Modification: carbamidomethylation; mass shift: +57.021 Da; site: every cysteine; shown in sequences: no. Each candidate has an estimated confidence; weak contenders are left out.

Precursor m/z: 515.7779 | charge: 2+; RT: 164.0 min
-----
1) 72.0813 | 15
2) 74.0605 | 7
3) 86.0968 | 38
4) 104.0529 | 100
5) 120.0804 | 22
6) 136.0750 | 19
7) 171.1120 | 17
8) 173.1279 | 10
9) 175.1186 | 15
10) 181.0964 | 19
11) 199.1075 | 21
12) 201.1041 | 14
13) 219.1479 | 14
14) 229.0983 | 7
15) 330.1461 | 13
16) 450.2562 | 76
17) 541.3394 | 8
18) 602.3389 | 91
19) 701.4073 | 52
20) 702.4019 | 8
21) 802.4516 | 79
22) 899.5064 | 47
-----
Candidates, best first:
1. MPTVGAWLR (confidence 99%)
Elemental formula: C47H75N13O11S
Monoisotopic mass: 1029.5430 Da
Mass error: -1.7 ppm
Matched intensity: 88%
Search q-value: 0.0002
Protein match: Carbonic anhydrase (cynT, Q88RM9)
Residues: 137-145
Observed mass: 1029.541 Da
Order taken from the database: G5-L8
Labelled peaks: 72.0813 (V immonium); 74.0605 (T immonium); 86.0968 (L/I immonium); 104.0529 (M immonium); 171.1120 (int. PT-CO); 175.1186 (y1+); 181.0964 (int. PT-H2O); 199.1075 (int. PT); 201.1041 (a2+); 229.0983 (b2+); 330.1461 (b3+); 450.2562 (y8++); 602.3389 (y5+); 701.4073 (y6+); 802.4516 (y7+); 899.5064 (y8+)

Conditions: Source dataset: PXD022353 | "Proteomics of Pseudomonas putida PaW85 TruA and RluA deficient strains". Organism: Pseudomonas putida KT2440. Sample conditions: strain: PaW85 (KT2440 isogenic); material: whole cells; genotype: rluA deletion; medium: M9 glucose + casamino acids; time: mid-log phase. Proteolysis was carried out with trypsin. Spectra were acquired on LTQ Orbitrap XL.